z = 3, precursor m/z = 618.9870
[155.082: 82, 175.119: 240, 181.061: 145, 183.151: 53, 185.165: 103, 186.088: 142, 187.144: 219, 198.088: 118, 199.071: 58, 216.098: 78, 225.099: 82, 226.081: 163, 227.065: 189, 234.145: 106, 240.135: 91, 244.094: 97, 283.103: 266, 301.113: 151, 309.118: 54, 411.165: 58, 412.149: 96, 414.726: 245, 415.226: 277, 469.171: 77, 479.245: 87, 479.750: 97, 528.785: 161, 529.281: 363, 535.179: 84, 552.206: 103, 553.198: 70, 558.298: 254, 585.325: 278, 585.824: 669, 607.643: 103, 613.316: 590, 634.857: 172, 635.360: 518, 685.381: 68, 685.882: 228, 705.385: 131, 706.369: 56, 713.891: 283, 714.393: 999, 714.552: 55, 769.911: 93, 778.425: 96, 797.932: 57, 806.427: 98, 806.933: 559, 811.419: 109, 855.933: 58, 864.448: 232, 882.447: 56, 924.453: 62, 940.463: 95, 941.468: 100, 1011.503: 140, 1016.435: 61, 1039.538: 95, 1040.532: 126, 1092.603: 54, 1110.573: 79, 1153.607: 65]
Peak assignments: [(714.393, "y7+"), (613.316, "precursor-NH3+++"), (713.891, "y14++"), (585.325, "y11++"), (283.103, "b3-H2O+"), (558.298, "y6+"), (414.726, "y8++"), (175.119, "y1+"), (227.065, "b2-NH3+"), (634.857, "y12++"), (226.081, "b2-H2O+"), (528.785, "y10++"), (301.113, "b3+"), (186.088, "internal-GQ"), (705.385, "y14-NH3++"), (811.419, "y8-NH3+"), (941.468, "y9-NH3+ isotope"), (806.427, "y16++"), (244.094, "b2+"), (479.750, "y9++ isotope"), (412.149, "b4-NH3+"), (1039.538, "y10-NH3+"), (940.463, "y9-NH3+"), (479.245, "y9++"), (155.082, "internal-PG"), (216.098, "a2+"), (469.171, "b5-NH3+"), (685.381, "y13++"), (411.165, "b4-H2O+"), (797.932, "y16-NH3++")]
Potential peptides:
1. QDGQGTVIVENRPGASAR, 99%
Modifications: none
Explained intensity: 51%
Cleavages seen: 12 of 17
Source protein: Extra-cytoplasmic Solute Receptor (bug, Q1LMH8)
Location: 61-78
Precursor neutral mass: 1853.939 Da
Residues the ladder does not order: Q1-D2, P13-A17

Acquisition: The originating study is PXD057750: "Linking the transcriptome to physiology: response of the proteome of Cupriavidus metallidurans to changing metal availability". Species of origin: Cupriavidus metallidurans CH34. Experimental condition: medium: Tris-buffered mineral salt medium with sodium gluconate. The digest was prepared with trypsin. Mass spectrometer: Orbitrap Exploris 480. Fragmentation method: HCD.